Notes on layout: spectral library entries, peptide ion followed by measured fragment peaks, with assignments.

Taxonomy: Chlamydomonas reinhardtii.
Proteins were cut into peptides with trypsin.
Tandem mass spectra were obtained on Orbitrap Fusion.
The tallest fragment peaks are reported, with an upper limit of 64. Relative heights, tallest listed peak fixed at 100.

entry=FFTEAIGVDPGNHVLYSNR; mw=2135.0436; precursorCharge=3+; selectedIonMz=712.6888
578.796 100 y10(2+)
714.354 45 y13(2+)
267.149 41 a2
1156.586 29 y10
120.081 27 imm F
806.415 22 y15(2+)
921.459 20 y17(2+)
770.896 19 y14(2+)
295.143 17 b2
652.340 15 y5
231.098 14 internal TE
302.134 9 internal TEA
539.257 9 y4
636.311 8 y11(2+)
751.410 8 y6
570.284 8 y10-17(2+)
378.181 7 b3-18
707.019 7 precursor-17(3+)
376.194 6 y3
1271.616 6 y11
396.191 6 b3
578.261 6 b5-18
870.937 6 y16(2+)
1997.401 6
888.468 5 y7
1997.244 5
152.056 5
551.250 5
1124.535 5
938.459 4
596.270 4 b5
1707.438 4
1059.530 4 y9
505.252 4 internal PGNHV
1991.102 4
685.843 4 y12(2+)
284.123 4 internal TEA-18
273.134 4
1998.804 4
1427.702 4 y13
449.203 4 internal FTEA
501.759 3 y8(2+)
643.686 3
1432.621 3
406.183 3 internal PGNH
525.234 3 b4
385.208 3 internal IGVD
1395.298 3
1105.179 3
431.192 3
197.520 3
1320.709 3
316.467 3
1104.415 3
627.799 3 y11-17(2+)
974.053 3
487.207 3
398.206 3
807.724 3
492.386 3
792.196 3
1822.394 3
444.605 3
1140.556 3
Conf.: very strong